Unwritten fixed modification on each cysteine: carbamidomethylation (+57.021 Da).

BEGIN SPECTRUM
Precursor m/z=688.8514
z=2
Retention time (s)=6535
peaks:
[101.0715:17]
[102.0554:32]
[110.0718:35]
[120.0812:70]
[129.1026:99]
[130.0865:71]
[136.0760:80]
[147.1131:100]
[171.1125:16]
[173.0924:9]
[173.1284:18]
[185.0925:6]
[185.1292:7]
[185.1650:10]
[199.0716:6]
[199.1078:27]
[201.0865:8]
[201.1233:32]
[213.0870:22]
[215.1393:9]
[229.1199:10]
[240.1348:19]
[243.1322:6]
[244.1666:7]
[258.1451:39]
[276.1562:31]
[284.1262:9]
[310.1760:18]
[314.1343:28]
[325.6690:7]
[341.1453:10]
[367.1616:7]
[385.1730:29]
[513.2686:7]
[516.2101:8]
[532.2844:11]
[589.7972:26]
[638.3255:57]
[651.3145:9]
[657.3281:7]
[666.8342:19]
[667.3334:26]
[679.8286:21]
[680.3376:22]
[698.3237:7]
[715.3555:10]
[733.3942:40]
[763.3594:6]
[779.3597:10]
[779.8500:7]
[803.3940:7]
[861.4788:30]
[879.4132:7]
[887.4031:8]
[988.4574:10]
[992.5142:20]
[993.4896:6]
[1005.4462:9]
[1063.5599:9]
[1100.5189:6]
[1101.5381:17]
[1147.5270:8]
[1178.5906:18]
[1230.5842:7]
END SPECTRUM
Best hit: TPDAMKAAMALEK
How sure: secure
Competing matches: none found
Theoretical neutral mass: 1375.6840 Da | Error: +3.1 ppm | Explained intensity: 61% | Protein match: Ferritin light chain (FTL, P02792) | Taxon: Homo sapiens | Order taken from the database: A8-A10
Peaks accounted for:
| m/z | ion |
|---|---|
| 102.0554 | imm(E) |
| 129.1026 | y1-H2O |
| 130.0865 | y1-NH3 |
| 147.1131 | y1 |
| 171.1125 | a2 |
| 185.0925 | internal PD-CO |
| 185.1292 | internal AL |
| 199.1078 | b2 |
| 213.0870 | internal PD |
| 215.1393 | internal LE-CO |
| 243.1322 | internal LE |
| 258.1451 | y2-H2O |
| 276.1562 | y2 |
| 284.1262 | internal PDA |
| 314.1343 | b3 |
| 367.1616 | b4-H2O |
| 385.1730 | b4 |
| 516.2101 | b5 |
| 532.2844 | y10++ |
| 589.7972 | y11++ |
| 638.3255 | y12++ |
| 680.3376 | parent-NH3++ |
| 698.3237 | b7-NH3 |
| 715.3555 | b7 |
| 733.3942 | y7 |
| 861.4788 | y8 |
| 988.4574 | b10 |
| 992.5142 | y9 |
| 1063.5599 | y10 |
| 1101.5381 | b11 |
| 1178.5906 | y11 |
| 1230.5842 | b12 |

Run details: Material from Homo sapiens was analysed. The proteins were cleaved with trypsin. Fragmentation was done with HCD.